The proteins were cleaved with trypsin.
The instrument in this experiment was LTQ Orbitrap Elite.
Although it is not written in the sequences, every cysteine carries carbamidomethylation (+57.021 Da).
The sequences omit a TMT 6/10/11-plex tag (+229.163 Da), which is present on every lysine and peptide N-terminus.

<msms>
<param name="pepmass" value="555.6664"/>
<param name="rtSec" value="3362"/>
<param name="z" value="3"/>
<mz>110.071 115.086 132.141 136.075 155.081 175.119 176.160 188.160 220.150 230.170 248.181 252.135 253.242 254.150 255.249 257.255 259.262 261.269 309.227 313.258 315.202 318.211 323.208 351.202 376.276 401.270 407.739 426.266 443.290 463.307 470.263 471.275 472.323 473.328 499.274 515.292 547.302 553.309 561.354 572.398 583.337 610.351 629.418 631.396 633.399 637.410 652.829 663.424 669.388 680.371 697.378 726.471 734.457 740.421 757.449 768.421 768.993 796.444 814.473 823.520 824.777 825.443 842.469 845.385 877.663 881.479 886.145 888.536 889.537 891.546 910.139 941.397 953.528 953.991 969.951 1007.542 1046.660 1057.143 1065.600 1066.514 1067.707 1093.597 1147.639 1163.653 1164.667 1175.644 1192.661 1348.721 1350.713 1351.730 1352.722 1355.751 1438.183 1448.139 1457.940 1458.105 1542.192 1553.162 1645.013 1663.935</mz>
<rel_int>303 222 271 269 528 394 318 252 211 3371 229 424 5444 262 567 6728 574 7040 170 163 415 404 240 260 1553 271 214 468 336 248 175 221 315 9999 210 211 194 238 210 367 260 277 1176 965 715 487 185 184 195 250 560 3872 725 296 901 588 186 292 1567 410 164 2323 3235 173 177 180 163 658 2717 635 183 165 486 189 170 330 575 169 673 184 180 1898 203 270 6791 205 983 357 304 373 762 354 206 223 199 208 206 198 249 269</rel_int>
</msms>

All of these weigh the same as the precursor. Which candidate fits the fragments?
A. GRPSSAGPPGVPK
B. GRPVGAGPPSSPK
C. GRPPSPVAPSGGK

Chosen: A (GRPSSAGPPGVPK).

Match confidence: near certain
Explained peaks: 230.170: whole tag, 252.135: internal GPP, 254.150: internal PGV, 351.202: internal PPGV, 376.276: y1, 426.266: b2-NH3, 443.290: b2, 470.263: b8^2+, 473.328: y2, 547.302: b10^2+, 572.398: y3, 610.351: b4-NH3, 629.418: y4, 697.378: b5-NH3, 726.471: y5, 768.421: b6-NH3, 814.473: a7, 823.520: y6, 825.443: b7-NH3, 842.469: b7, 1065.600: a10, 1093.597: b10, 1164.667: a11, 1175.644: b11-NH3, 1192.661: b11